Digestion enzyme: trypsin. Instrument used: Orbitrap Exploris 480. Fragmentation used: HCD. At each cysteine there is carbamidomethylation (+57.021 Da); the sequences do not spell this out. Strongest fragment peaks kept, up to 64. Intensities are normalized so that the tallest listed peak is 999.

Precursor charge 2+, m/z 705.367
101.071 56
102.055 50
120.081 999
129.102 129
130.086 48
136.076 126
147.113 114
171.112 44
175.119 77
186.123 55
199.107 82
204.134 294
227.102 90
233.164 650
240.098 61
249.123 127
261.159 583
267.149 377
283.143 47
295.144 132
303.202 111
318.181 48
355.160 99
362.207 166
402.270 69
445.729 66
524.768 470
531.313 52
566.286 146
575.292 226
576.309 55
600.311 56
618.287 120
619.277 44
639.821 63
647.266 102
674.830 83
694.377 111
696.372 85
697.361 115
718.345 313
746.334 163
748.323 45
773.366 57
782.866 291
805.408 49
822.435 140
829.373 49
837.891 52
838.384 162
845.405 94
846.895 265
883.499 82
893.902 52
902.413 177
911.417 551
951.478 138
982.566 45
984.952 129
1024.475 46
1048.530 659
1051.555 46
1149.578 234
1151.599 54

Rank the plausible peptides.
* LFTPEQYEVVGK [99%]

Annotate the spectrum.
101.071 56 imm Q
102.055 50 imm E
120.081 999 imm F
129.102 129 y1-H2O
130.086 48 y1-NH3
136.076 126 imm Y
147.113 114 y1
171.112 44 int(TP-CO)
175.119 77 unassigned
186.123 55 y2-H2O
199.107 82 int(TP)
204.134 294 y2
227.102 90 int(PE)
233.164 650 a2
240.098 61 unassigned
249.123 127 int(FT)
261.159 583 b2
267.149 377 unassigned
283.143 47 unassigned
295.144 132 unassigned
303.202 111 y3
318.181 48 unassigned
355.160 99 int(PEQ)
362.207 166 b3
402.270 69 y4
445.729 66 unassigned
524.768 470 y9++
531.313 52 y5
566.286 146 y10-H2O++
575.292 226 y10++
576.309 55 unassigned
600.311 56 unassigned
618.287 120 unassigned
619.277 44 unassigned
639.821 63 y11-H2O++
647.266 102 int(PEQYE)
674.830 83 unassigned
694.377 111 y6
696.372 85 unassigned
697.361 115 unassigned
718.345 313 unassigned
746.334 163 int(PEQYEV)
748.323 45 unassigned
773.366 57 unassigned
782.866 291 unassigned
805.408 49 y7-NH3
822.435 140 y7
829.373 49 unassigned
837.891 52 unassigned
838.384 162 unassigned
845.405 94 unassigned
846.895 265 unassigned
883.499 82 unassigned
893.902 52 unassigned
902.413 177 unassigned
911.417 551 unassigned
951.478 138 y8
982.566 45 unassigned
984.952 129 unassigned
1024.475 46 unassigned
1048.530 659 y9
1051.555 46 unassigned
1149.578 234 y10
1151.599 54 unassigned

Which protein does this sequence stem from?
TraB/GumN family protein (DWZ95_12170, A0A415AM95, Bacteroides intestinalis), residues 97 to 108 (shared; other genes: 3).

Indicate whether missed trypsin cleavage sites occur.
Missed cleavages: none.